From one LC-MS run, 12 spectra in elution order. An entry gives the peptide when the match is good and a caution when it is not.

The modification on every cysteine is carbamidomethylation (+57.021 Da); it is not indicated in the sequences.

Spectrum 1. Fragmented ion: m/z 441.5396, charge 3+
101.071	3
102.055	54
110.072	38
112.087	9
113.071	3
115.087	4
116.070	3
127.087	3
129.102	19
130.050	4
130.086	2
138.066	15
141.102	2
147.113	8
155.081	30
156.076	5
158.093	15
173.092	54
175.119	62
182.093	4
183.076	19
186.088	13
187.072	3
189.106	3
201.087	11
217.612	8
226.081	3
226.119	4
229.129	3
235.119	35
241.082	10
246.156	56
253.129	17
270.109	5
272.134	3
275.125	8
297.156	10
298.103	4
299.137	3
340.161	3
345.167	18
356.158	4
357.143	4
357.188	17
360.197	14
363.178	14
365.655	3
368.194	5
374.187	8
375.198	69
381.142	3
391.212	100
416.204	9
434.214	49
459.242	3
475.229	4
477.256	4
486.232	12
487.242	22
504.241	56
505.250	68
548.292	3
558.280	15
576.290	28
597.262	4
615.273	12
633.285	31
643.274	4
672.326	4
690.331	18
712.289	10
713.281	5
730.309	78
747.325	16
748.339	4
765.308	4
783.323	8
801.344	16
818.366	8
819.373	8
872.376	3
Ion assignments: no ion series assigned
Ranking: not identified

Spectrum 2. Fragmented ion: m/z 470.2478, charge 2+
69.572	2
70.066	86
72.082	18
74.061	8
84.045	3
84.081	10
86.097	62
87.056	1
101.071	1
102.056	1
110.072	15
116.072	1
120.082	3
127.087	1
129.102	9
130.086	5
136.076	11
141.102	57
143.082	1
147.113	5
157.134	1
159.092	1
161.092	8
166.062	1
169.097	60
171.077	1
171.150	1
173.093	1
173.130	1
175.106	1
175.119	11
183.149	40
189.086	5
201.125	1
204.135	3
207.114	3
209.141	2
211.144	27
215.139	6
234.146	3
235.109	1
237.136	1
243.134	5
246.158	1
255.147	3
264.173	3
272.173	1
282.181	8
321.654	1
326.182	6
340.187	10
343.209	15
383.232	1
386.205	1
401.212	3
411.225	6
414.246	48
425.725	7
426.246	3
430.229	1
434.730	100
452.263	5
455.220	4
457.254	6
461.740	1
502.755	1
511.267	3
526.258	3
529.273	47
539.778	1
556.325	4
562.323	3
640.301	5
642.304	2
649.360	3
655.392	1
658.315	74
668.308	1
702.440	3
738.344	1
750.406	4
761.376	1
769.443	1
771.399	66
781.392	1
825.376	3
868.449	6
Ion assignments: no ion series assigned
Ranking: unassigned

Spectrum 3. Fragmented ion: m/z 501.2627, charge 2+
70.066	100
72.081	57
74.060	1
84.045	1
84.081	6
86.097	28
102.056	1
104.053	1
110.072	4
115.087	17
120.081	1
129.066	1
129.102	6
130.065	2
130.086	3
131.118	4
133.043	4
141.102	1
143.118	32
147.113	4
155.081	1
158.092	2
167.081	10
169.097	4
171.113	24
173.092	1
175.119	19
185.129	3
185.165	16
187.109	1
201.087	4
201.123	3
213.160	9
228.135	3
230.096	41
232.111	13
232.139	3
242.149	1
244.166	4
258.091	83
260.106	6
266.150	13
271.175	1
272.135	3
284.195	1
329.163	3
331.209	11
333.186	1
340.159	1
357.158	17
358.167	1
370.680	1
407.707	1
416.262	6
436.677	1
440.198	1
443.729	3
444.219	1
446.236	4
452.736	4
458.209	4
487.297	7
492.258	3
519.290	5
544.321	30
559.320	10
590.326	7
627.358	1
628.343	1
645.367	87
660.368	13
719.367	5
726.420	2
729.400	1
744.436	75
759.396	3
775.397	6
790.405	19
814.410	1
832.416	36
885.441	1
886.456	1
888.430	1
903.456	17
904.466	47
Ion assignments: 175.12 y1; 416.26 y4; 487.30 y5; 544.32 y6; 645.37 y7; 744.44 y8; 904.47 y9; 452.74 y9 2+; 258.09 b2; 357.16 b3; 458.21 b4; 158.09 y1-NH3; 271.18 y2-NH3; 627.36 y7-H2O; 628.34 y7-NH3; 726.42 y8-H2O; 886.46 y9-H2O; 443.73 y9-H2O 2+; 444.22 y9-NH3 2+; 440.20 b4-H2O; 230.10 a2; 329.16 a3; 492.26 prec-H2O 2+; 129.07 int. GA; 185.13 int. AL; 201.12 int. VT; 232.11 int. CV-CO; 242.15 int. GAL; 260.11 int. CV; 70.07 P immonium; 72.08 V immonium; 74.06 T immonium; 86.10 L/I immonium; 133.04 C(cam) immonium
Ranking:
1. PCVTGAGALR | 0.99
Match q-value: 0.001

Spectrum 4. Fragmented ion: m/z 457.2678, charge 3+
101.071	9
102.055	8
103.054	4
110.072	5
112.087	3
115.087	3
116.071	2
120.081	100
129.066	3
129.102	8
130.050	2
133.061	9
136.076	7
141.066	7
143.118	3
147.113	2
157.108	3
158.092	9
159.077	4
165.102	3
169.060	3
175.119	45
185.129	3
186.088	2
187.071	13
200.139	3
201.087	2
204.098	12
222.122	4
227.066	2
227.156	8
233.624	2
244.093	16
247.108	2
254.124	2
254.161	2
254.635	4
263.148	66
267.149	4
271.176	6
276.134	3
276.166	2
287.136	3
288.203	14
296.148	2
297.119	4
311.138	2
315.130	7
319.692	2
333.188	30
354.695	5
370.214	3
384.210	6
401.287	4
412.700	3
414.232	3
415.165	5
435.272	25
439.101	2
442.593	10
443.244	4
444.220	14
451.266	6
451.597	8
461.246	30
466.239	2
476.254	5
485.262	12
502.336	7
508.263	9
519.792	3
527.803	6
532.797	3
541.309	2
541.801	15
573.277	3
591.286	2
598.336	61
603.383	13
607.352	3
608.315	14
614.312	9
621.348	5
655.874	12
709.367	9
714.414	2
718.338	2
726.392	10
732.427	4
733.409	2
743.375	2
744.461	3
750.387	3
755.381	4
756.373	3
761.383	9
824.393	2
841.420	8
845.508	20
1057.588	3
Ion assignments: 175.12 y1; 288.20 y2; 401.29 y3; 502.34 y4; 603.38 y5; 732.43 y6; 845.51 y7; 1057.59 y9; 607.35 y10 2+; 157.11 b2 2+; 263.15 b4 2+; 319.69 b5 2+; 384.21 b6 2+; 485.26 b8 2+; 541.80 b9 2+; 158.09 y1-NH3; 271.18 y2-NH3; 714.41 y6-H2O; 508.26 b4-NH3; 254.64 b4-NH3 2+; 621.35 b5-NH3; 750.39 b6-NH3; 476.25 b8-H2O 2+; 532.80 b9-H2O 2+; 451.27 prec-H2O 3+; 451.60 prec-NH3 3+; 112.09 R-NH3 immonium
Ranking:
1. RRPDLQ(+0.98)TTLLR | 0.99
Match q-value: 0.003 | Source protein: Porphobilinogen deaminase (hemC, A0A9W6GUW0)

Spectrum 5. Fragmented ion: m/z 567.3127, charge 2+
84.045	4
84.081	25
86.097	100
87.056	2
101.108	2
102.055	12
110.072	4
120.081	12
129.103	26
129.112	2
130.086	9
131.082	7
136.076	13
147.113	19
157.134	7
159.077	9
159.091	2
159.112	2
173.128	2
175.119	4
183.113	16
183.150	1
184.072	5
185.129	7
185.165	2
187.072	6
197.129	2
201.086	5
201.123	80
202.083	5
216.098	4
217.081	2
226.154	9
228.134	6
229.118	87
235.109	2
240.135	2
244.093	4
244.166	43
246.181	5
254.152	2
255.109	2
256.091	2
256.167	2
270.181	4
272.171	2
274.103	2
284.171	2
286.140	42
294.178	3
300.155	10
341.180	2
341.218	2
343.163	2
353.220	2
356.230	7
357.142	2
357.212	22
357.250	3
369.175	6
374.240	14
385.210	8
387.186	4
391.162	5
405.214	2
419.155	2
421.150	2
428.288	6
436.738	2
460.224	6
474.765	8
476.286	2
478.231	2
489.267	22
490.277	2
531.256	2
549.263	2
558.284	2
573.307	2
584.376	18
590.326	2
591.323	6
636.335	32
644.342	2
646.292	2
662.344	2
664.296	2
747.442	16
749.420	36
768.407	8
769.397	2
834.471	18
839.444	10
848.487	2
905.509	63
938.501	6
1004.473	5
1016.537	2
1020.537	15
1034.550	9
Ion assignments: 147.11 y1; 246.18 y2; 374.24 y3; 489.27 y4; 636.34 y5; 749.42 y6; 848.49 y7; 905.51 y8; 1034.55 y9; 229.12 b2; 286.14 b3; 385.21 b4; 129.10 y1-H2O; 130.09 y1-NH3; 356.23 y3-H2O; 357.21 y3-NH3; 1016.54 y9-H2O; 201.12 a2; 159.08 int. EG-CO; 187.07 int. EG; 216.10 int. N(+0.98)Q-CO; 228.13 int. QV; 244.09 int. N(+0.98)Q; 270.18 int. GVI; 343.16 int. N(+0.98)QV; 391.16 int. FN(+0.98)Q; 84.05 E-H2O immonium; 84.08 K-NH3 immonium; 86.10 L/I immonium; 101.11 K immonium; 102.06 E immonium; 120.08 F immonium
Ranking:
1. VEGVIFN(+0.98)QVK | 0.99
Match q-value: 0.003

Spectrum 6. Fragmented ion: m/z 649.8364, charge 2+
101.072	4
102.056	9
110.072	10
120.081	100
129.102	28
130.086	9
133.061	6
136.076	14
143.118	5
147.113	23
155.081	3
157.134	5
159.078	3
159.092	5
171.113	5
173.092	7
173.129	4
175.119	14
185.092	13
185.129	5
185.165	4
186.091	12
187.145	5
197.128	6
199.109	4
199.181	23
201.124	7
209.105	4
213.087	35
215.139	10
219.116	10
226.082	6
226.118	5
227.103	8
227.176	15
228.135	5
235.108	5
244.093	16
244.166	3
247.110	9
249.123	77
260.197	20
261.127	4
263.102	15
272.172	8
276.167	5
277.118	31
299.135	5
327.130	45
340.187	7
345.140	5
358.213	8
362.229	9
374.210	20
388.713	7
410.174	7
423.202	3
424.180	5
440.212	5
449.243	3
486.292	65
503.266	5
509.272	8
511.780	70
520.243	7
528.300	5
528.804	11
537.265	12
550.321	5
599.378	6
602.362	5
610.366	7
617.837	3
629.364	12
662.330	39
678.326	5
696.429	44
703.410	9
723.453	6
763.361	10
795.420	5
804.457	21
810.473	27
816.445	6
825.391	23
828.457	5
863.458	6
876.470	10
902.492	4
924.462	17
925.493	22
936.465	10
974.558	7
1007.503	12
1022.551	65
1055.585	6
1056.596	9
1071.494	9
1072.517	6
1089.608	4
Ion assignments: 175.12 y1; 662.33 y6; 825.39 y7; 924.46 y8; 1071.49 y9; 227.18 b2; 374.21 b3; 1007.50 y9-CH4SO; 199.18 a2; 136.08 Y immonium
Ranking:
1. LIM(+15.99)VYPMTTGR selected as M+1 | 0.70

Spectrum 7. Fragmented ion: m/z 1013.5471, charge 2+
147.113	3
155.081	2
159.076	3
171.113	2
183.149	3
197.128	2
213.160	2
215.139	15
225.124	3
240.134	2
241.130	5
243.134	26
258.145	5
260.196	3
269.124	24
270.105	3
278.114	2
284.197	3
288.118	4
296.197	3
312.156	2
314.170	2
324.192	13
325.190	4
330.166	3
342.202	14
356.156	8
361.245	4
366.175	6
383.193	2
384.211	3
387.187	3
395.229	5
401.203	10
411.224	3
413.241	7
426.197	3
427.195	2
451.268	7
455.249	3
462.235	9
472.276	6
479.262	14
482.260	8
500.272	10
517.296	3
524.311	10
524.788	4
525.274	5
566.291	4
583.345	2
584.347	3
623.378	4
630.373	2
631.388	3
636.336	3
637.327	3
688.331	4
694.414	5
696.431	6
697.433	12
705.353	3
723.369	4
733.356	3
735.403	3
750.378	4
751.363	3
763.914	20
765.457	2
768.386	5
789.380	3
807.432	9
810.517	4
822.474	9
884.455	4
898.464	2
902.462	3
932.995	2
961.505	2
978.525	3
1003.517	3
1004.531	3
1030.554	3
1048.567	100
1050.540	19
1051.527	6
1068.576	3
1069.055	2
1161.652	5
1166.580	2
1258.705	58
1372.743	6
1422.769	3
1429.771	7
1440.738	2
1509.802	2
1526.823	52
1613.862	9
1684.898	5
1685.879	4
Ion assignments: no ion series assigned
Ranking: unidentified

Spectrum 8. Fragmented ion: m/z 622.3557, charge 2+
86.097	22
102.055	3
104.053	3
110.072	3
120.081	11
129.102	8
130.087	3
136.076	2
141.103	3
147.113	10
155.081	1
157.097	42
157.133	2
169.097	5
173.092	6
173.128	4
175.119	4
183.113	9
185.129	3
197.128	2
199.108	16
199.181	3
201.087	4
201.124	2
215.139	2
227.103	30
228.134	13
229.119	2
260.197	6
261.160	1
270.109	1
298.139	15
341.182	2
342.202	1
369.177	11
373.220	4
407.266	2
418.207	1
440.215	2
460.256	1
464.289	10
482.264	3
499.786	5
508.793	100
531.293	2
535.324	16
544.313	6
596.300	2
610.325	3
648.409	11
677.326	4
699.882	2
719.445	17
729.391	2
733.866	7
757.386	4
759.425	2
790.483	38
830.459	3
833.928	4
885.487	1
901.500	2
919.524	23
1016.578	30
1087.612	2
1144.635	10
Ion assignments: no ion series assigned
Ranking: unknown

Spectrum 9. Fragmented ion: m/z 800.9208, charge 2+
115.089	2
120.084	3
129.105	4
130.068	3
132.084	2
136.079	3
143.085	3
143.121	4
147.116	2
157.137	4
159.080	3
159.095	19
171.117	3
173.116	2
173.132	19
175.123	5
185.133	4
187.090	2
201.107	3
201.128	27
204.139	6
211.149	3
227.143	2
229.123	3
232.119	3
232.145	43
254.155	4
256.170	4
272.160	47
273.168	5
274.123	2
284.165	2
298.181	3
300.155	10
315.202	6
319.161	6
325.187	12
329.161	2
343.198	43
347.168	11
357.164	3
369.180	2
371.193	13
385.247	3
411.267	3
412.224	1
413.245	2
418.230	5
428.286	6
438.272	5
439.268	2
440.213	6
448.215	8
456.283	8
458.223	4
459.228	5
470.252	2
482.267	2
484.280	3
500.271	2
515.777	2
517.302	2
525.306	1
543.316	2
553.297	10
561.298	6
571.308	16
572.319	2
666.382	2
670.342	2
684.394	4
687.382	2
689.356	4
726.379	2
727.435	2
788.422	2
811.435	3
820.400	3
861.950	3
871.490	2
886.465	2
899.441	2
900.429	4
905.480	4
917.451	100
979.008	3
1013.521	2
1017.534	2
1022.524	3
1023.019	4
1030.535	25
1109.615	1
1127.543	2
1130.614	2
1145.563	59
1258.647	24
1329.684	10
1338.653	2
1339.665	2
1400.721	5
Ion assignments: no ion series assigned
Ranking: no confident match

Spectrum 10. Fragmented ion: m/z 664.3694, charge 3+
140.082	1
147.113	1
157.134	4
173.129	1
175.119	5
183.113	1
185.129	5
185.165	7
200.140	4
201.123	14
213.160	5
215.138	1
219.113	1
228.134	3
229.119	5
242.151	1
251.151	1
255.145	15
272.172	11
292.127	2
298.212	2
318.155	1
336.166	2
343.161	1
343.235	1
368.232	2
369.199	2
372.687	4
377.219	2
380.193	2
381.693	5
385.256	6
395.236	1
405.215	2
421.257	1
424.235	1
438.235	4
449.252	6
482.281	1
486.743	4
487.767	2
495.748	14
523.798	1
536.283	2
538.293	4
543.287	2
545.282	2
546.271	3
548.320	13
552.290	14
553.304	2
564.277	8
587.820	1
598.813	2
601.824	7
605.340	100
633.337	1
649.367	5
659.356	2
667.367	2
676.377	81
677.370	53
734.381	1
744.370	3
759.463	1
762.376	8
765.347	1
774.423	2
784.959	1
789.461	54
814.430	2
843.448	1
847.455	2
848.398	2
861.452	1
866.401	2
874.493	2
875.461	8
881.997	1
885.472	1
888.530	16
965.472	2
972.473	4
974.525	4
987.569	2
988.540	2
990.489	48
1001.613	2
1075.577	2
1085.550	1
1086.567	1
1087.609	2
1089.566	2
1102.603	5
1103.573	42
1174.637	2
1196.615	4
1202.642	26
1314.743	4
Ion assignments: 175.12 y1; 272.17 y2; 385.26 y3; 548.32 y4; 605.34 y5; 676.38 y6; 789.46 y7; 395.24 y7 2+; 888.53 y8; 1001.61 y9; 1314.74 y12; 882.00 y16 2+; 229.12 b2; 564.28 b5; 861.45 b8; 990.49 b9; 495.75 b9 2+; 1103.57 b10; 552.29 b10 2+; 1202.64 b11; 601.82 b11 2+; 255.15 y2-NH3; 368.23 y3-NH3; 546.27 b5-H2O; 659.36 b6-H2O; 972.47 b9-H2O; 486.74 b9-H2O 2+; 543.29 b10-H2O 2+; 649.37 b12-H2O 2+; 201.12 a2; 536.28 a5; 1075.58 a10; 157.13 int. IA-CO; 185.13 int. IA; 185.17 int. IV-CO; 213.16 int. IV; 242.15 int. IAG; 251.15 int. HL; 292.13 int. AGY; 318.16 int. PTH-H2O; 336.17 int. PTH; 405.22 int. IAGY; 449.25 int. LPTH; 633.34 int. PTHLP(+15.99)A
Ranking:
1. DLPTHLP(+15.99)AEIVIAGYLPR | 0.70

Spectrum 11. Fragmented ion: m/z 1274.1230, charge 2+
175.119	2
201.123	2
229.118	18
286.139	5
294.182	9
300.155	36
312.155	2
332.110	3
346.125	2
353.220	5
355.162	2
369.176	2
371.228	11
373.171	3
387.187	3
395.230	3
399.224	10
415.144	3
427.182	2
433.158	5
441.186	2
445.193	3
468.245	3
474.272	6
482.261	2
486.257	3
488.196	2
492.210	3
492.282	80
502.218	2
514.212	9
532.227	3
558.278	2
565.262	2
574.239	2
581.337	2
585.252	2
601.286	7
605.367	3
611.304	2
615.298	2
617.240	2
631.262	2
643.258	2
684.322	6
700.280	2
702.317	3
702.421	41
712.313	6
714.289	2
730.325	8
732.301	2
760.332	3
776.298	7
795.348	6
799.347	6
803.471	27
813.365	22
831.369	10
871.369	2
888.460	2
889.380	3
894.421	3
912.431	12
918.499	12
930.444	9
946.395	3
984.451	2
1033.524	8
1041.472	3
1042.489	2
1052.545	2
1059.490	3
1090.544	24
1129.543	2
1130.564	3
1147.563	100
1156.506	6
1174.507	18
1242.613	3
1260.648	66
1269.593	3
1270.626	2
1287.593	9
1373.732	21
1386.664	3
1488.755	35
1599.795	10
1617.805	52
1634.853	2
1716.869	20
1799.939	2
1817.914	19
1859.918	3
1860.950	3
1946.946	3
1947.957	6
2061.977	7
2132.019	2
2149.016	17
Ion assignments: 294.18 y2; 1147.56 y11; 1260.65 y12; 1373.73 y13; 1488.76 y14; 1617.81 y15; 1716.87 y16; 1817.91 y17; 1946.95 y18; 2061.98 y19; 2149.02 y20; 229.12 b2; 300.16 b3; 399.22 b4; 486.26 b5; 601.29 b6; 730.33 b7; 831.37 b8; 930.44 b9; 1059.49 b10; 1174.51 b11; 1287.59 b12; 1129.54 y11-H2O; 1599.80 y15-H2O; 468.25 b5-H2O; 712.31 b7-H2O; 813.37 b8-H2O; 912.43 b9-H2O; 1041.47 b10-H2O; 1156.51 b11-H2O; 1269.59 b12-H2O; 201.12 a2; 371.23 a4; 286.14 int. DAV; 332.11 int. SDE; 346.13 int. DET; 373.17 int. DAVS; 395.23 int. PLP(+15.99)A; 433.16 int. SDET; 445.19 int. DETV; 1947.96 y18 13C
Ranking:
1. LDAVSDETVEDILAGDDTPLP(+15.99)AFK | 0.35
2. LDAVSDETVEDILAGDDTP(+15.99)LPAFK | 0.35
The site of the modification is ambiguous.

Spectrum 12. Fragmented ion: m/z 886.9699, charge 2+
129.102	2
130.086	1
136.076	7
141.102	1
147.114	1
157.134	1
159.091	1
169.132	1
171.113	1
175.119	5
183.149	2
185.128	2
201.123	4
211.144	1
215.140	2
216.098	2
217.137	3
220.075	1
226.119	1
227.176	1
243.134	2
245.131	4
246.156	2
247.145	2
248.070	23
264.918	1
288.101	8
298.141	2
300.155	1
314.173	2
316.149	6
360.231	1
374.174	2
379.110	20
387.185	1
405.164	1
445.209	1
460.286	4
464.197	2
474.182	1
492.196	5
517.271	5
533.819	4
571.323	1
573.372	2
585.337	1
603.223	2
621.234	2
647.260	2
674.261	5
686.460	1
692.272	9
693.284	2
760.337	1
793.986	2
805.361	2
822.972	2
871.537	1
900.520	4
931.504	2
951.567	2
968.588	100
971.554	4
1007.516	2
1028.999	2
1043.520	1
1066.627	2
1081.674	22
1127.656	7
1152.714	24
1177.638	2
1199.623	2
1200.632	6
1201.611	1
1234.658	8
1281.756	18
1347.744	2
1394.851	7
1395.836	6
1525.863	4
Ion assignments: no ion series assigned
Ranking: unassigned

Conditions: The sample was prepared from Methylocystis hydrogenophila. Cell pellets lysed by sonication in 2% sodium deoxycholate with TCEP at 95 °C, alkylated with iodoacetamide, digested with LysC and trypsin, SDC removed with TFA, C18 desalted; label-free LC-MS/MS on Q Exactive. Sample conditions: strain: SC2; material: cells. The sample was digested using trypsin. Spectrometer: Q Exactive.